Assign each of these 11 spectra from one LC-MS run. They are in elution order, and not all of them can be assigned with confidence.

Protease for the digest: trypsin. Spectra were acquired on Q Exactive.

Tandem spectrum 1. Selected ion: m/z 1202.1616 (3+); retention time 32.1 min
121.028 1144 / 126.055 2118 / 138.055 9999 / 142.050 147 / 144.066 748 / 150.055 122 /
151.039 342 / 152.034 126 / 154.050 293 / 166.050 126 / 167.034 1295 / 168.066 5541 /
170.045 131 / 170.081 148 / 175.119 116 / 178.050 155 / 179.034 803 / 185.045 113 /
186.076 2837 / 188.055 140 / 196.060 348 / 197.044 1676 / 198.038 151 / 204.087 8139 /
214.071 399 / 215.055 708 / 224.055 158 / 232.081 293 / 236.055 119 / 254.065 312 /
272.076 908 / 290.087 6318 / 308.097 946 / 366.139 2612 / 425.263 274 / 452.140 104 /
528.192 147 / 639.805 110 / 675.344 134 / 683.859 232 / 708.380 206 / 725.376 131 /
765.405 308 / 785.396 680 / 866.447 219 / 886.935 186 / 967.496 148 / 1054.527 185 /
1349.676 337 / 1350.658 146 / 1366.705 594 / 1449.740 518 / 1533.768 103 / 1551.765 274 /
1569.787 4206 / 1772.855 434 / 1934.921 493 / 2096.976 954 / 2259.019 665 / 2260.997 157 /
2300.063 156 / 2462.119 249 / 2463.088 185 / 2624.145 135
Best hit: VVN[+2236.7623]STTGPGEHLR picked at isotope +1 (0.90)
Mods: an N-glycan of composition HexNAc4Hex5NeuGc2 on N3
Order not fixed by the main ion series: V1-N3, P8-E10, H11-L12
Ions assigned:
175.119  y1+ +R
425.263  y3+ +HL
708.380  y6+ +PGE
765.405  y7+ +G
866.447  y8+ +T
967.496  y9+ +T
1054.527  y10+ +S
138.055  HexNAc fragment
144.066  HexNAc fragment
168.066  HexNAc-2H2O
186.076  HexNAc-H2O
204.087  HexNAc
290.087  NeuGc-H2O
308.097  NeuGc
366.139  HexHexNAc
528.192  Hex2HexNAc
683.859  Y0++
785.396  Y1++
886.935  Y2++
1366.705  Y0+
1569.787  Y1+
1772.855  Y2+
1934.921  Y3+
2096.976  Y4+
2259.019  Y5+

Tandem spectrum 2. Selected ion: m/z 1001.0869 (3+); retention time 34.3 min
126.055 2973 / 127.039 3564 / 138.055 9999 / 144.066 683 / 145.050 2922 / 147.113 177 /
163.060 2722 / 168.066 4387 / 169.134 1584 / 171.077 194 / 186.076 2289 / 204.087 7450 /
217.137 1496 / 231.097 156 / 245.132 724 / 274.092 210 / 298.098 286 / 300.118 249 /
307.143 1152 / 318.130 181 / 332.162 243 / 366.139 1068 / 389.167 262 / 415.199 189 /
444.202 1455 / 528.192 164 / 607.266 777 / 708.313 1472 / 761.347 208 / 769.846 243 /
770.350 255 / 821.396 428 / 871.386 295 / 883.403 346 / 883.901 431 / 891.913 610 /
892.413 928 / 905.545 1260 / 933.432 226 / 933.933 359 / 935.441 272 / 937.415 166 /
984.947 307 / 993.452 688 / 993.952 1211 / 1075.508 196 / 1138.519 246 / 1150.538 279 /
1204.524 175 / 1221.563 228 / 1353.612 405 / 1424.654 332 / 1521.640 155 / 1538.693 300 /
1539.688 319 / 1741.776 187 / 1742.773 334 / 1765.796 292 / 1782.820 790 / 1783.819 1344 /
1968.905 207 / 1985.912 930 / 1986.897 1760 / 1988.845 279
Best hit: LMSTEASQN[+1216.4229]ITYHC[+57.0215]K picked at isotope +2 (0.90)
Mods: an N-glycan of composition HexNAc2Hex5 on N9 and carbamidomethylation on C14
Order not fixed by the main ion series: L1-M2, T4-E5, S7-Q8
Ions assigned:
147.113  y1+ +K
307.143  y2+ +C[+57.0215]
444.202  y3+ +H
607.266  y4+ +Y
708.313  y5+ +T
821.396  y6+ +I
935.441  y7+ +N
1150.538  y9+ +SQ
1221.563  y10+ +A
1538.693  y13+ +STE
769.846  y13++
245.132  b2+ +LM
332.162  b3+ +S
1075.508  b10+
415.199  b4-H2O+
217.137  a2+
138.055  HexNAc fragment
144.066  HexNAc fragment
168.066  HexNAc-2H2O
186.076  HexNAc-H2O
204.087  HexNAc
366.139  HexHexNAc
528.192  Hex2HexNAc
891.913  Y0++
993.452  Y1++
1782.820  Y0+
231.097  TE internal
298.098  HC[+57.0215] internal
300.118  STE-H2O internal
318.130  STE internal
389.167  STEA internal
770.350  y13++ isotope
892.413  Y0++ isotope
993.952  Y1++ isotope
1539.688  y13+ isotope
1783.819  Y0+ isotope

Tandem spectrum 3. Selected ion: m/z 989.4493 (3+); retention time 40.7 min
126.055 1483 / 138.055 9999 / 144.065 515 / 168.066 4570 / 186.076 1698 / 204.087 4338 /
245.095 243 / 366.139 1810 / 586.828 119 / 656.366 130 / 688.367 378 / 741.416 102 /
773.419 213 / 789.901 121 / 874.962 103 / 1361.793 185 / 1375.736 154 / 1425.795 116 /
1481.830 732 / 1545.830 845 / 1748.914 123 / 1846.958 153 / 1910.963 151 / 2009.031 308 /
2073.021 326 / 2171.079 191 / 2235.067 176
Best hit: no confident match

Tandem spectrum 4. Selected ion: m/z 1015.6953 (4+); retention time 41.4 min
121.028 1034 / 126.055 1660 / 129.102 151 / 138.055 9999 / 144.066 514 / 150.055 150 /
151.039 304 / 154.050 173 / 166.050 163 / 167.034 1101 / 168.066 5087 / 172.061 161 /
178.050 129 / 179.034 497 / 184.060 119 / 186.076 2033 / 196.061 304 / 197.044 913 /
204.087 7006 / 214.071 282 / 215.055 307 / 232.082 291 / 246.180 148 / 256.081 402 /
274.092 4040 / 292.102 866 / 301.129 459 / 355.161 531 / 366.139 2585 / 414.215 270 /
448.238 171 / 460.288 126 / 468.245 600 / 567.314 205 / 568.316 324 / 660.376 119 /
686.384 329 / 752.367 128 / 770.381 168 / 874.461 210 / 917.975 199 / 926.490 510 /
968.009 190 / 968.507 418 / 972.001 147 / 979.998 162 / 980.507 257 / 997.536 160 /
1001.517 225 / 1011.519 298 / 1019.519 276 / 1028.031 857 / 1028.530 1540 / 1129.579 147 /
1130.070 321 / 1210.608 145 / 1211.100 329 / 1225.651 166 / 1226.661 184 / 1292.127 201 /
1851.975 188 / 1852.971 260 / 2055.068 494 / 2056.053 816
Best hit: YHLNVTLHSTPEANKK, glycosylated (about 2206 Da of glycan, composition uncertain), taking the precursor as the M+2 isotope peak (0.90)
Ions assigned:
460.288  y4+
686.384  y6+ +PE
874.461  y8+ +ST
1011.519  y9+ +H
1225.651  y11+ +TL
301.129  b2+ +YH
414.215  b3+ +L
129.102  y1-H2O+
138.055  HexNAc fragment
144.066  HexNAc fragment
168.066  HexNAc-2H2O
186.076  HexNAc-H2O
204.087  HexNAc
274.092  NeuAc-H2O
292.102  NeuAc
366.139  HexHexNAc
926.490  Y0++
1028.031  Y1++
1129.579  Y2++
1851.975  Y0+
2055.068  Y1+
1028.530  Y1++ isotope
1226.661  y11+ isotope
1852.971  Y0+ isotope

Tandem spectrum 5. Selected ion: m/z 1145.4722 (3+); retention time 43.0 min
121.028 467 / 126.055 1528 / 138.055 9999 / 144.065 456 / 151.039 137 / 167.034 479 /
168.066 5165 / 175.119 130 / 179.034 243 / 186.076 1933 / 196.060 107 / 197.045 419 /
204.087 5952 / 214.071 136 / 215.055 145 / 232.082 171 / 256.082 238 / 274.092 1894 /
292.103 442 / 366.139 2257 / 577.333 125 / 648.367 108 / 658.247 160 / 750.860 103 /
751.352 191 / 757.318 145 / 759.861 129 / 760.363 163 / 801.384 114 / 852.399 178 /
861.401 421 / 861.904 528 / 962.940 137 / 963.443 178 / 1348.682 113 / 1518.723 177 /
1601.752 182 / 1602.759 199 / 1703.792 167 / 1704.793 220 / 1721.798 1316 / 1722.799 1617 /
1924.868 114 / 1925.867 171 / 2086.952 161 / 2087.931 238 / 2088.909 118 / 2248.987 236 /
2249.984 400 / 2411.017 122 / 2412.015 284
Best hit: EEDFHVN[+1913.6770]ATTTVR picked at isotope +2 (0.90)
Mods: an N-glycan of composition HexNAc4Hex5NeuAc1 on N7
Order not fixed by the main ion series: E1-H5, T9-V12
Ions assigned:
175.119  y1+ +R
577.333  y5+
648.367  y6+ +A
658.247  b5+
757.318  b6+ +V
138.055  HexNAc fragment
144.065  HexNAc fragment
168.066  HexNAc-2H2O
186.076  HexNAc-H2O
204.087  HexNAc
274.092  NeuAc-H2O
292.103  NeuAc
366.139  HexHexNAc
759.861  Y0++
861.401  Y1++
962.940  Y2++
1518.723  Y0+
1721.798  Y1+
1924.868  Y2+
2086.952  Y3+
2248.987  Y4+
2411.017  Y5+
760.363  Y0++ isotope
861.904  Y1++ isotope
963.443  Y2++ isotope
1722.799  Y1+ isotope
1925.867  Y2+ isotope
2249.984  Y4+ isotope
2412.015  Y5+ isotope

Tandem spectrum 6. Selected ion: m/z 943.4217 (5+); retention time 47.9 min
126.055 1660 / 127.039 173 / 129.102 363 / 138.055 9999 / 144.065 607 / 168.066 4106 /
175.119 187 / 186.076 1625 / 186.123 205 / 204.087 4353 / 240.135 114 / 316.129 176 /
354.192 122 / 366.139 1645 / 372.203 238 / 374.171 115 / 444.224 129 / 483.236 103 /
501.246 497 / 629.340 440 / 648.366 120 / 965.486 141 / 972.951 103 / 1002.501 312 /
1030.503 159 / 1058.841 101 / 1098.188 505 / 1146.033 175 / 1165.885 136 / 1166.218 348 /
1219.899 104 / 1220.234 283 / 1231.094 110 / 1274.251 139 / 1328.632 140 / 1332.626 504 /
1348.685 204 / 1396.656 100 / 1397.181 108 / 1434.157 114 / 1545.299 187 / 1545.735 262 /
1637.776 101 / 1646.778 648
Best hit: GKWEKPFEPENTKEEDFHVN[+1622.5816]ATTTVR picked at isotope +1 (0.90)
Mods: an N-glycan of composition HexNAc4Hex5 on N20
Order not fixed by the main ion series: G1-K2, P6-E8, P9-D16, F17-N20, A21-V25
Ions assigned:
175.119  y1+ +R
648.366  y6+
1231.094  y21++
186.123  b2+ +GK
372.203  b3+ +W
501.246  b4+ +E
629.340  b5+ +K
1002.501  b8+ +PFE
972.951  b16++
354.192  b3-H2O+
483.236  b4-H2O+
138.055  HexNAc fragment
144.065  HexNAc fragment
168.066  HexNAc-2H2O
186.076  HexNAc-H2O
204.087  HexNAc
366.139  HexHexNAc
1030.503  Y0+++
1098.188  Y1+++
1165.885  Y2+++
1219.899  Y3+++
1646.778  Y1++
316.129  WE internal
374.171  PFE internal
444.224  KWE internal
1166.218  Y2+++ isotope
1220.234  Y3+++ isotope

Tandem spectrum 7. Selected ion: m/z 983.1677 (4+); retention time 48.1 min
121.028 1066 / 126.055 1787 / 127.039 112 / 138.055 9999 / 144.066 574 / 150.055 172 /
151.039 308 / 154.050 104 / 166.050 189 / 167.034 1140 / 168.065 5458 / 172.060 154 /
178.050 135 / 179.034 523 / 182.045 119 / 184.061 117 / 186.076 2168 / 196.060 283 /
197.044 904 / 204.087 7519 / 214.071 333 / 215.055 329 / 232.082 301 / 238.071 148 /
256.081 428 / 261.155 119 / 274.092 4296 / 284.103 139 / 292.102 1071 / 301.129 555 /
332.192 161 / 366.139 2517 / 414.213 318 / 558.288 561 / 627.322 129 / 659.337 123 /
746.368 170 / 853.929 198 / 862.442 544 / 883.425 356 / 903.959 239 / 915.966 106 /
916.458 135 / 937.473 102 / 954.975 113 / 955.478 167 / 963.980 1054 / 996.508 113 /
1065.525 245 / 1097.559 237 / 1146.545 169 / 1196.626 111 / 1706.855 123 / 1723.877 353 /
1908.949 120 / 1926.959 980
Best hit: YHLN[+2204.7724]VTLHSTPEANK picked at isotope +1 (0.90)
Mods: an N-glycan of composition HexNAc4Hex5NeuAc2 on N4
Order not fixed by the main ion series: Y1-H2, P11-E12, N14-K15
Ions assigned:
261.155  y2+ +NK
332.192  y3+ +A
558.288  y5+ +PE
659.337  y6+ +T
746.368  y7+ +S
883.425  y8+ +H
996.508  y9+ +L
1097.559  y10+ +T
1196.626  y11+ +V
301.129  b2+ +YH
414.213  b3+ +L
627.322  b5+ +NV
138.055  HexNAc fragment
144.066  HexNAc fragment
168.065  HexNAc-2H2O
186.076  HexNAc-H2O
204.087  HexNAc
274.092  NeuAc-H2O
292.102  NeuAc
366.139  HexHexNAc
862.442  Y0++
963.980  Y1++
1065.525  Y2++
1146.545  Y3++
1723.877  Y0+
1926.959  Y1+

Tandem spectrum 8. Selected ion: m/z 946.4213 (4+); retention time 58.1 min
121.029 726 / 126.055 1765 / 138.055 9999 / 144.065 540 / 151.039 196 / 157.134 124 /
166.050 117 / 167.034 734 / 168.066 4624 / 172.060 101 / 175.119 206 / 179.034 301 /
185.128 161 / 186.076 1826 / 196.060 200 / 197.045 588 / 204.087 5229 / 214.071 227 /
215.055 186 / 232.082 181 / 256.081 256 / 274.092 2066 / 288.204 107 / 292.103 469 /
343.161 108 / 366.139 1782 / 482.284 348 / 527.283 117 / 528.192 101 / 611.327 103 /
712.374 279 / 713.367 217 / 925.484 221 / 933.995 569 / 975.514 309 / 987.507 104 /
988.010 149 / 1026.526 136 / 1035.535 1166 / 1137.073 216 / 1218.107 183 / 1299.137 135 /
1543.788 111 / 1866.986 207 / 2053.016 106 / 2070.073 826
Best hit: AIINDWISN[+1913.6770]KTEGHIR picked at isotope +2 (0.90)
Mods: an N-glycan of composition HexNAc4Hex5NeuAc1 on N9
Order not fixed by the main ion series: A1-I2, I3-D5, I7-K10, G13-H14
Ions assigned:
175.119  y1+ +R
288.204  y2+ +I
482.284  y4+ +GH
611.327  y5+ +E
712.374  y6+ +T
185.128  b2+ +AI
527.283  b5+ +IND
713.367  b6+ +W
157.134  a2+
138.055  HexNAc fragment
144.065  HexNAc fragment
168.066  HexNAc-2H2O
186.076  HexNAc-H2O
204.087  HexNAc
274.092  NeuAc-H2O
292.103  NeuAc
366.139  HexHexNAc
528.192  Hex2HexNAc
933.995  Y0++
1035.535  Y1++
1137.073  Y2++
1218.107  Y3++
1299.137  Y4++
1866.986  Y0+
2070.073  Y1+
343.161  IND internal

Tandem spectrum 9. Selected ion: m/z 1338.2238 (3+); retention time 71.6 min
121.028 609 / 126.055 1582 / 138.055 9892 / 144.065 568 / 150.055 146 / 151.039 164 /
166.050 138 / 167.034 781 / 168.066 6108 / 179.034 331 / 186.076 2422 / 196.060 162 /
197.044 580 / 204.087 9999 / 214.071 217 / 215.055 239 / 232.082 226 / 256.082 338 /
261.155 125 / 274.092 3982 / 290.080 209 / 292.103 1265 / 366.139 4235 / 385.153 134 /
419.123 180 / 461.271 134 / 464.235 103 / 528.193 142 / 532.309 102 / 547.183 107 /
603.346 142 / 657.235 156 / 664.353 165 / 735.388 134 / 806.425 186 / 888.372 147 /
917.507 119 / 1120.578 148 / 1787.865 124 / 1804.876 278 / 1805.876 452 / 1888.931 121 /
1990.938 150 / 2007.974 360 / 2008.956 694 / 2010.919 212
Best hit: unassigned

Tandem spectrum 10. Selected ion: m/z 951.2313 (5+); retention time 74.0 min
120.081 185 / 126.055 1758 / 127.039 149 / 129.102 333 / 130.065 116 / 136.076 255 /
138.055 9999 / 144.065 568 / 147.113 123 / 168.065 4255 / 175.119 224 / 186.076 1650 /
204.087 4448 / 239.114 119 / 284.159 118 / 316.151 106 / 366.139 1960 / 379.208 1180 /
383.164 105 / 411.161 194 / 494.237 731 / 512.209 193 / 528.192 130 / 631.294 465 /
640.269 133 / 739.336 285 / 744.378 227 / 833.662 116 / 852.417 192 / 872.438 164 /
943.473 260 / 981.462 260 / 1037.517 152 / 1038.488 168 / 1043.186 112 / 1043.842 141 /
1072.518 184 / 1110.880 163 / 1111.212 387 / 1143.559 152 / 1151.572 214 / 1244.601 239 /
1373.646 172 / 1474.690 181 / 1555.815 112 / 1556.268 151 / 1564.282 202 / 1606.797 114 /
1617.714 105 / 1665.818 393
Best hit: GDTHTQVLEGLKFN[+1622.5816]LTETAEAQIHDGFR picked at isotope +2 (0.90)
Mods: an N-glycan of composition HexNAc4Hex5 on N14
Order not fixed by the main ion series: G1-H4, K12-L15, G26-F27
Ions assigned:
175.119  y1+ +R
379.208  y3+ +GF
494.237  y4+ +D
631.294  y5+ +H
316.151  y5++
744.378  y6+ +I
872.438  y7+ +Q
943.473  y8+ +A
1072.518  y9+ +E
1143.559  y10+ +A
1244.601  y11+ +T
1373.646  y12+ +E
1474.690  y13+ +T
411.161  b4+
512.209  b5+ +T
640.269  b6+ +Q
739.336  b7+ +V
852.417  b8+ +L
981.462  b9+ +E
1038.488  b10+ +G
1151.572  b11+ +L
138.055  HexNAc fragment
144.065  HexNAc fragment
168.065  HexNAc-2H2O
186.076  HexNAc-H2O
204.087  HexNAc
366.139  HexHexNAc
528.192  Hex2HexNAc
1043.186  Y0+++
1110.880  Y1+++
1564.282  Y0++
1665.818  Y1++
239.114  TH internal
120.081  imm. F
1111.212  Y1+++ isotope

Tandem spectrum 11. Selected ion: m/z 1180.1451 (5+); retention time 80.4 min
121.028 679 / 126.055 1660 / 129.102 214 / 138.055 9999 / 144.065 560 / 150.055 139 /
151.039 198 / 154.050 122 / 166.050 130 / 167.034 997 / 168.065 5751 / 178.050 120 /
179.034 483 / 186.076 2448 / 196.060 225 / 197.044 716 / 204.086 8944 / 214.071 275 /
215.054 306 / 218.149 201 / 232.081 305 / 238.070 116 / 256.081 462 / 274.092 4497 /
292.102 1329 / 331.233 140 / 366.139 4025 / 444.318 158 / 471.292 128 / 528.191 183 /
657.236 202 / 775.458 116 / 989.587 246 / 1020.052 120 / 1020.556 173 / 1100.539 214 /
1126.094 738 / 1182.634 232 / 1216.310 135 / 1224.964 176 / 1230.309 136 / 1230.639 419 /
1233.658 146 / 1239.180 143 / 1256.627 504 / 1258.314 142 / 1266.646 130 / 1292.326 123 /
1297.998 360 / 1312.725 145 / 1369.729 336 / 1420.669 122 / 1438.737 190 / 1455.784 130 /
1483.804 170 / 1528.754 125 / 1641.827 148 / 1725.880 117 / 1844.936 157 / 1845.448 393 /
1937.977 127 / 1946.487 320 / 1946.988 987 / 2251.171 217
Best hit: MDYKGNATALFLLPDEGKLQHLEDTLTTELIAK plus an N-glycan near 2206 Da; its composition is open, taking the precursor as the M+2 isotope peak (0.90)
Ions assigned:
218.149  y2+ +AK
331.233  y3+ +I
444.318  y4+ +L
775.458  y7+ +TTE
989.587  y9+ +TL
1233.658  y11+ +ED
1483.804  y13+ +HL
1020.052  y18++
2251.171  y20+ +PD
1126.094  y20++
1182.634  y21++ +L
1239.180  y22++ +L
1438.737  b13+
129.102  y1-H2O+
138.055  HexNAc fragment
144.065  HexNAc fragment
168.065  HexNAc-2H2O
186.076  HexNAc-H2O
204.086  HexNAc
274.092  NeuAc-H2O
292.102  NeuAc
366.139  HexHexNAc
528.191  Hex2HexNAc
657.236  HexHexNAcNeuAc
1230.309  Y0+++
1297.998  Y1+++
1946.487  Y1++
1020.556  y18++ isotope
1230.639  Y0+++ isotope
1946.988  Y1++ isotope